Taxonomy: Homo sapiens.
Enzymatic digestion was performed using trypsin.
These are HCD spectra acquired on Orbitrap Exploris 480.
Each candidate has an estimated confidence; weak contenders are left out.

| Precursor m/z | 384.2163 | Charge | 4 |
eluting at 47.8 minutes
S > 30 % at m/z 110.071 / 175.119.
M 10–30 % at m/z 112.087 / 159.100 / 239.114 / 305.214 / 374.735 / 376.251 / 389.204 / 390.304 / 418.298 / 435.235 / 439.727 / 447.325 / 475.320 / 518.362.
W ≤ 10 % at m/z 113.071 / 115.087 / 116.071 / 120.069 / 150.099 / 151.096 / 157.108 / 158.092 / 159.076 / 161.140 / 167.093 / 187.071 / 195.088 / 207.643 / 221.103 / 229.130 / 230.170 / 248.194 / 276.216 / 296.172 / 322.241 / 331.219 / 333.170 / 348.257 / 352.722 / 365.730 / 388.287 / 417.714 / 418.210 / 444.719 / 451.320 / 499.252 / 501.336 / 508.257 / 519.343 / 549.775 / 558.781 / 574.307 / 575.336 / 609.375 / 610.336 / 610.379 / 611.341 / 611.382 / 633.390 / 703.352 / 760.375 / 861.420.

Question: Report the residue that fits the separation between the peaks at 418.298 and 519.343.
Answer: Subtraction gives 101.045, which matches the residue mass of threonine (T) (101.048).

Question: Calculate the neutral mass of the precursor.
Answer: With 1.00728 as the proton mass, (m/z − 1.00728) × 4 = 1532.836 Da.

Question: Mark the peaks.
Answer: y1 +R at 175.12; y3 +PY at 435.24; y4++ +R at 296.17; y6++ +GE at 389.20; y7++ +T at 439.73; y8++ +H at 508.26; y9++ +T at 558.78; b1 +(+304.21)-L at 418.30; b2 +T at 519.34; y1-H2O at 157.11; y1-NH3 at 158.09; y3-NH3 at 418.21; y4-NH3 at 574.31; y5-NH3 at 703.35; y6-NH3 at 760.38; y7-NH3 at 861.42; y8-H2O++ at 499.25; y9-H2O++ at 549.78; b2-H2O at 501.34; a1 at 390.30; internal TG at 159.08; internal GE at 187.07; internal TH-H2O at 221.10; internal TH at 239.11; imm. H at 110.07; imm. R-NH3 at 112.09; cleaved tag at 305.21

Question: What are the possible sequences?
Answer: (+304.21)-LTHTGERPYR - almost certain

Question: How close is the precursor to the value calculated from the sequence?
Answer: m/z (calc) = 384.2169; error = -1.5 ppm.

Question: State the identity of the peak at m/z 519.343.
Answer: The identity of the m/z 519.343 peak is b2: the first 2 residues (LT), charge 1+.